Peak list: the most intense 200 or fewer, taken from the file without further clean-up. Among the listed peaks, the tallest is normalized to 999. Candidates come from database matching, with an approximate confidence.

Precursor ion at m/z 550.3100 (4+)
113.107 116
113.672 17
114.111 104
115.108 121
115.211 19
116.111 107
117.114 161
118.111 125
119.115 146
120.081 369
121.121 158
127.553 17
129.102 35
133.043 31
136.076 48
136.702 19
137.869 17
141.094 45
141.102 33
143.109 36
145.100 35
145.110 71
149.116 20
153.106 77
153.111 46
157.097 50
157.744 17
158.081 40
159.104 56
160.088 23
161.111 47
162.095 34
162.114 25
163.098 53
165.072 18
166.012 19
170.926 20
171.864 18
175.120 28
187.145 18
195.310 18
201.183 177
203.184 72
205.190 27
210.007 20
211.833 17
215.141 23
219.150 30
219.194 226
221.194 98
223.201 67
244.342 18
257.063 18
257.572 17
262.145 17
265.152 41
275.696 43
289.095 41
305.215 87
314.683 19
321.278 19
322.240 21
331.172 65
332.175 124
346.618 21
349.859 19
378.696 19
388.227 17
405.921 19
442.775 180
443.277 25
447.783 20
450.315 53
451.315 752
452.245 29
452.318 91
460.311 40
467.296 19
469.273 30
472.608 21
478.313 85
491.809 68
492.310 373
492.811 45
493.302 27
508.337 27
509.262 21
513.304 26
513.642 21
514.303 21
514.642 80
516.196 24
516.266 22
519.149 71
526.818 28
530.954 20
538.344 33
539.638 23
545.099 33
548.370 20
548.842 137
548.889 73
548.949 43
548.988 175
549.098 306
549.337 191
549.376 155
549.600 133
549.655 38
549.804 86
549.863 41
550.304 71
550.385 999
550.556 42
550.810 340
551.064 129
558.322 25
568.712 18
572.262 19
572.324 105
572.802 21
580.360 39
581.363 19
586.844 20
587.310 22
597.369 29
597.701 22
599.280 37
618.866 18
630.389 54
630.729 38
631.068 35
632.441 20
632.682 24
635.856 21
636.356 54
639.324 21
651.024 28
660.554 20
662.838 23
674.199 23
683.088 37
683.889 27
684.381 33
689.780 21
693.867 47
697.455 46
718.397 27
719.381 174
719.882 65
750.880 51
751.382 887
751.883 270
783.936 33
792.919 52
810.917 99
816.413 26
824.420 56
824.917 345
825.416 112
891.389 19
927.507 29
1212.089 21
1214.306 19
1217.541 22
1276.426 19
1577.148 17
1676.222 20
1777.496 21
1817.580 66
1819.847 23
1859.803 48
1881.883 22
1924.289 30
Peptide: [iTRAQ8plex]-M[Oxidation]K[iTRAQ8plex]VC[Carbamidomethyl]QDDFVK[iTRAQ8plex] (very strong)
Mods: an iTRAQ 8-plex tag on the N-terminus, oxidation on M1, an iTRAQ 8-plex tag on K2, carbamidomethylation on C4 and an iTRAQ 8-plex tag on K10; Calculated monoisotopic mass: 2197.2003 Da; Order taken from the database: none
Fragment ions: 751.382 b7++, 451.315 y1, 492.310 b3++, 824.917 b8++, 751.883 b7++ isotope, 442.775 b2++, 117.114 reporter, 121.121 reporter, 119.115 reporter, 118.111 reporter, 115.108 reporter, 113.107 reporter, 825.416 b8++ isotope, 116.111 reporter, 572.324 b4++, 114.111 reporter, 452.318 y1 isotope, 305.215 cleaved tag, 519.149 internal C[Carbamidomethyl]QDD, 550.304 precursor++++, 636.356 b5++, 693.867 b6++, 697.455 y3, 492.811 b3++ isotope, 275.696 y2++, 550.556 precursor++++ isotope, 289.095 internal C[Carbamidomethyl]Q, 133.043 imm. C(cam), 927.507 y5, 452.245 b1, 816.413 b8-NH3++, 443.277 b2++ isotope

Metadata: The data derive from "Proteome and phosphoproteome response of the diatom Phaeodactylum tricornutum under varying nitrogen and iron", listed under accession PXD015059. The sample was prepared from Phaeodactylum tricornutum. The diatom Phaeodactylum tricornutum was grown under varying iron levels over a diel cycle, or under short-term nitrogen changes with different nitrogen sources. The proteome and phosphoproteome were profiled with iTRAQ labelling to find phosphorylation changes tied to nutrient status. Which instrument? LTQ Orbitrap Velos.